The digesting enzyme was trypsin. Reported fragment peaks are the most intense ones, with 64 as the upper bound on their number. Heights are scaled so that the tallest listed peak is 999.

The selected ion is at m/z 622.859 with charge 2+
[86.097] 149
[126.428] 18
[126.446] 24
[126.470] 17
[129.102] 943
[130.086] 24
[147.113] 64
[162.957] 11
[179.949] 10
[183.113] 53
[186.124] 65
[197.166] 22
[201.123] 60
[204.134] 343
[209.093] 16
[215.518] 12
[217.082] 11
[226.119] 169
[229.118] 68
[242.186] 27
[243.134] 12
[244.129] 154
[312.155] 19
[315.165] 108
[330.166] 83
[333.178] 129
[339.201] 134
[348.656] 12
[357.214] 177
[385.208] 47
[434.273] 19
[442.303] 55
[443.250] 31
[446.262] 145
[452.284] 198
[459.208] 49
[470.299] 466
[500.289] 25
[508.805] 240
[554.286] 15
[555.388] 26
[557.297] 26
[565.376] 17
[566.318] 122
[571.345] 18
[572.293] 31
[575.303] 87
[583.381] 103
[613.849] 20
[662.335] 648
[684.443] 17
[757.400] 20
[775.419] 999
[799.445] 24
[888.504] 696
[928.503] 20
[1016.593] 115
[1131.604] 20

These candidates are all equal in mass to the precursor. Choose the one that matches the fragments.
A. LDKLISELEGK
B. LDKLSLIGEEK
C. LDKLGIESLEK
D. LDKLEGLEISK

(A)

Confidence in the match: secure
Interpreted peaks: imm L/I at 86.097 | y1-H2O at 129.102 | y1-NH3 at 130.086 | y1 at 147.113 | y2-H2O at 186.124 | a2 at 201.123 | y2 at 204.134 | internal SE at 217.082 | b2 at 229.118 | internal KL at 242.186 | internal EL at 243.134 | internal DK at 244.129 | internal ISE-H2O at 312.155 | y3-H2O at 315.165 | internal ISE at 330.166 | y3 at 333.178 | b3-H2O at 339.201 | b3 at 357.214 | a4 at 442.303 | internal LISE at 443.250 | y4 at 446.262 | b4-H2O at 452.284 | internal SELE at 459.208 | b4 at 470.299 | y9-NH3(2+) at 500.289 | y9(2+) at 508.805 | a5 at 555.388 | y5-H2O at 557.297 | b5-H2O at 565.376 | y10(2+) at 566.318 | y5 at 575.303 | b5 at 583.381 | precursor-H2O(2+) at 613.849 | y6 at 662.335 | y7-H2O at 757.400 | y7 at 775.419 | b7 at 799.445 | y8 at 888.504 | y9 at 1016.593